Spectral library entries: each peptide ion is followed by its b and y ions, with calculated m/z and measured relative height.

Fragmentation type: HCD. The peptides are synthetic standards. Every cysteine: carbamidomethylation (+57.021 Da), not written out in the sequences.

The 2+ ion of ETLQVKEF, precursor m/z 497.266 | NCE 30
166.086	61	y1
231.098	27	b2
295.129	13	y2
382.221	15	y6++
423.224	100	y3
522.292	86	y4
650.351	48	y5
763.435	37	y6
828.446	19	b7

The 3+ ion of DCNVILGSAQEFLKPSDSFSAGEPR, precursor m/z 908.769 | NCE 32
175.119	2	y1
272.172	37	y2
276.065	66	b2
390.108	62	b3
458.236	5	y4
489.176	67	b4
529.273	3	y5
575.262	6	y11++
602.260	17	b5
616.305	5	y6
639.310	8	y12++
715.344	9	b6
763.373	2	y7
769.386	3	y14++
833.907	2	y15++
850.405	20	y8
897.936	3	y16++
933.455	5	y17++
965.432	3	y9
976.971	7	y18++
1005.482	42	y19++
1052.464	5	y10
1062.024	38	y20++
1118.566	35	y21++
1149.517	100	y11
1168.100	4	y22++
1225.122	4	y23++
1277.612	23	y12
1390.696	10	y13
1537.765	6	y14
1666.807	3	y15

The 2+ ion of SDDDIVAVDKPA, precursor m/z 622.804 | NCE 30
187.108	62	y2
203.066	34	b2
315.203	22	y3
318.093	22	b3
430.230	25	y4
433.120	100	b4
529.298	28	y5
546.204	39	b5
600.335	69	y6
699.404	72	y7
812.488	8	y8
815.378	5	b8
927.515	6	y9
1042.542	10	y10

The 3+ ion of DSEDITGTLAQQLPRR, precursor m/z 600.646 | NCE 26
203.066	10	b2
332.109	5	b3
434.759	2	y7++
447.136	18	b4
491.301	3	y8++
541.825	5	y9++
560.220	5	b5
570.336	39	y10++
620.860	100	y11++
661.268	2	b6
677.402	31	y12++
734.915	55	y13++
799.436	29	y14++

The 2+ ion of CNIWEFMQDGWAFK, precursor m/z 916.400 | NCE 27
147.113	11	y1
275.081	100	b2
294.181	15	y2
365.218	23	y3
388.165	93	b3
551.298	4	y4
574.244	19	b4
608.319	22	y5
703.287	18	b5
723.346	19	y6
850.355	11	b6
851.405	19	y7
982.445	41	y8
1129.514	68	y9
1258.556	59	y10
1444.635	64	y11
1557.719	8	y12

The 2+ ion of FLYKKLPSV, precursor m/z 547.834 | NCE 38
118.086	11	y1
205.118	22	y2
261.160	51	b2
302.171	100	y3
336.226	2	y6++
397.252	3	b6++
415.255	26	y4
417.758	22	y7++
424.223	6	b3
445.779	2	b7++
474.300	13	y8++
489.295	3	b8++
543.350	27	y5
552.318	4	b4
671.445	33	y6
680.413	11	b5
793.497	23	b6
834.508	29	y7
947.592	2	y8

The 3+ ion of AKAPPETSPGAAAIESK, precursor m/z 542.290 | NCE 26
200.139	6	b2
234.145	6	y2
271.176	2	b3
297.666	2	b6++
309.676	1	y6++
348.190	4	b7++
363.187	3	y3
391.706	2	b8++
422.232	100	y9++
465.748	10	y10++
468.743	2	b10++
476.271	5	y4
504.261	3	b11++
539.780	3	b12++
547.309	10	y5
575.299	1	b13++
594.325	6	b6
618.346	12	y6
629.320	2	y13++
677.846	7	y14++
689.383	6	y7
695.372	10	b7
696.362	3	b15++
713.365	3	y15++
746.404	19	y8
782.404	23	b8
843.457	40	y9
930.489	4	y10
936.479	2	b10
1007.516	1	b11
1031.537	2	y11
1257.632	1	y13

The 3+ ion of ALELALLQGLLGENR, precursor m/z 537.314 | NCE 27
175.119	3	y1
185.128	22	b2
289.162	8	y2
294.659	11	y5++
314.171	14	b3
418.204	7	y3
427.255	12	b4
443.741	5	y8++
475.226	100	y4
498.292	16	b5
500.283	6	y9++
556.825	3	y10++
588.310	74	y5
592.343	2	y11++
611.376	29	b6
701.394	8	y6
724.460	10	b7
758.416	54	y7
852.519	2	b8
886.474	17	y8
909.540	33	b9
999.558	7	y9
1022.624	7	b10